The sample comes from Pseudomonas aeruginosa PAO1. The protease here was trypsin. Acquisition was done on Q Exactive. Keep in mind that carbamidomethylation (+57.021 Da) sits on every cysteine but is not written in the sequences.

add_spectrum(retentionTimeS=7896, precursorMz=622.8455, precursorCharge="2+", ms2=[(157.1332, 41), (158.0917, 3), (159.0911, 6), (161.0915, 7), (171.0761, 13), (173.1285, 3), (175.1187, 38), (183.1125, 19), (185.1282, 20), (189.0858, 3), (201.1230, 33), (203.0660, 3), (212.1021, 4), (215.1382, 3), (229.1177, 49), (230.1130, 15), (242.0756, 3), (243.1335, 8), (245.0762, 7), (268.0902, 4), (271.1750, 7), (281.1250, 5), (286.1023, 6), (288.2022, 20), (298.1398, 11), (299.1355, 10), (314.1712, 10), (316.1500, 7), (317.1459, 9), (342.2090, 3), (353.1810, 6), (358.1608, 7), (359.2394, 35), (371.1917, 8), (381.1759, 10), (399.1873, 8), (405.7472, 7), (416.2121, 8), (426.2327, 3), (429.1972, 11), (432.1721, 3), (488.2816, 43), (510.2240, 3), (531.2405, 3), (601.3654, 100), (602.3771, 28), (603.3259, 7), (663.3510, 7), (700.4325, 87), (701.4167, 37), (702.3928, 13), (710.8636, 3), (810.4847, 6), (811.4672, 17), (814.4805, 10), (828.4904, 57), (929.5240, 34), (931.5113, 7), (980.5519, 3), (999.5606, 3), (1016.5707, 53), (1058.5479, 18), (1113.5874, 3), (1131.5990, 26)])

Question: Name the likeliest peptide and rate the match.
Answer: LDSTQVLEAIR - high

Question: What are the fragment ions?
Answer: [(157.1332, "int(AI-CO)"), (158.0917, "y1-NH3"), (161.0915, "int(ST-CO)"), (171.0761, "int(ST-H2O)"), (175.1187, "y1"), (185.1282, "int(AI)"), (189.0858, "int(ST)"), (201.1230, "a2"), (203.0660, "int(DS)"), (212.1021, "int(TQ-H2O)"), (215.1382, "int(LE-CO)"), (229.1177, "b2"), (230.1130, "int(TQ)"), (243.1335, "int(LE)"), (271.1750, "y2-NH3"), (288.2022, "y2"), (298.1398, "b3-H2O"), (299.1355, "int(STQ-H2O)"), (314.1712, "int(LEA)"), (316.1500, "b3"), (317.1459, "int(STQ)"), (342.2090, "y3-NH3"), (359.2394, "y3"), (399.1873, "b4-H2O"), (405.7472, "y7-H2O++"), (416.2121, "int(STQV)"), (432.1721, "int(DSTQ)"), (488.2816, "y4"), (601.3654, "y5"), (700.4325, "y6"), (810.4847, "y7-H2O"), (811.4672, "y7-NH3"), (828.4904, "y7"), (1016.5707, "y9"), (1113.5874, "y10-H2O"), (1131.5990, "y10")]

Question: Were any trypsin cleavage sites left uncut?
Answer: It has none.

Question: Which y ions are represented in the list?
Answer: y1, y2, y3, y4, y5, y6, y7, y9 and y10.

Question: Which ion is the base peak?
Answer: The peak at m/z 601.3654 is assigned to y5, which represents the last 5 residues (LEAIR), charge 1+.